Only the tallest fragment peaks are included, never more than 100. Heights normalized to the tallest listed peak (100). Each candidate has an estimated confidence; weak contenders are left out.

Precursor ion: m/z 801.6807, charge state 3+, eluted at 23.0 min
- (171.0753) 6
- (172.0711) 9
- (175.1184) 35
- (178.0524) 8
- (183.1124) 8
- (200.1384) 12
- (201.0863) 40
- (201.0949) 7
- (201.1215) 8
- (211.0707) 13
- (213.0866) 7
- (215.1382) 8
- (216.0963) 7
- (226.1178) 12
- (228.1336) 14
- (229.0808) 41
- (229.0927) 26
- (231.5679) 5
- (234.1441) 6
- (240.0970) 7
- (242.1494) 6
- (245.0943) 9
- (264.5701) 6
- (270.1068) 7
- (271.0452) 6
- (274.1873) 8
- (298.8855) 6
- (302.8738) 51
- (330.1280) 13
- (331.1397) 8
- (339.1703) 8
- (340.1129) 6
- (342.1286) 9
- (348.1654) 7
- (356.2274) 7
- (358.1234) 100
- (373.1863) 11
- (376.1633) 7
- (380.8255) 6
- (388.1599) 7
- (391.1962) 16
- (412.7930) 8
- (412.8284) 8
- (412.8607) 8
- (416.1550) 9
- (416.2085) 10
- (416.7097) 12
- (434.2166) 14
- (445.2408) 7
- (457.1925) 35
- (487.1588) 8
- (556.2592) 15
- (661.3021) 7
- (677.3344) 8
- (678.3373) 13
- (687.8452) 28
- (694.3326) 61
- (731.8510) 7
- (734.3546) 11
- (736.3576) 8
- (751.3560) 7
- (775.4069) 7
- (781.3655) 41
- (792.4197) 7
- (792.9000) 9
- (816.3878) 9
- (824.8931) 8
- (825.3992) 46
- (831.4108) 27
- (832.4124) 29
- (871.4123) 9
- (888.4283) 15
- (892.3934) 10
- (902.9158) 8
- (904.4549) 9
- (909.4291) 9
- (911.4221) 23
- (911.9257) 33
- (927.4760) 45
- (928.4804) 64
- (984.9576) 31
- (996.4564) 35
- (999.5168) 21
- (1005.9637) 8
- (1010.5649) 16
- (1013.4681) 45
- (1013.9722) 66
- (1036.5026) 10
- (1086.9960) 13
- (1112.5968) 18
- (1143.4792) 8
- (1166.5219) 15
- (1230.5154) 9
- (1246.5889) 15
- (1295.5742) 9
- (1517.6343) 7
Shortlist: {"[Acetyl]-DAEVVLC[Carbamidomethyl]GGTESM[Oxidation]SQSPYC[Carbamidomethyl]VR": "85%"}
PTMs: acetylation on the N-terminus, carbamidomethylation on C7, oxidation on M13 and carbamidomethylation on C19
Share of listed intensity explained: 35%
Species: Mus musculus
Order taken from the database: D1-A2, L6-G8, G9-E11, P17-Y18
Annotated peaks: 175.1184 = y1, 274.1873 = y2, 434.2166 = y3, 694.3326 = y5, 781.3655 = y6, 909.4291 = y7, 996.4564 = y8, 1143.4792 = y9, 1230.5154 = y10, 1517.6343 = y13, 229.0808 = b2, 358.1234 = b3, 457.1925 = b4, 556.2592 = b5, 416.2085 = y3-18, 892.3934 = y7-17, 1166.5219 = y10-64, 211.0707 = b2-18, 340.1129 = b3-18, 201.0863 = a2, 330.1280 = a3, 216.0963 = int(GGT), 331.1397 = int(LC[Carbamidomethyl]G), 373.1863 = int(VLC[Carbamidomethyl])

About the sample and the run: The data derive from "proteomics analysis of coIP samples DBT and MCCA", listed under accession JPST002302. Sample species: Mus musculus. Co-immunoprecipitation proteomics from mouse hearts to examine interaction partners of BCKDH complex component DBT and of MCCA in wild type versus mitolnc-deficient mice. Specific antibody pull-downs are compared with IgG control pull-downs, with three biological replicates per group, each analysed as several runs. Experimental condition: treatment: anti-MCCA antibody pull-down. Proteins were digested with trypsin. These are HCD spectra acquired on Q Exactive.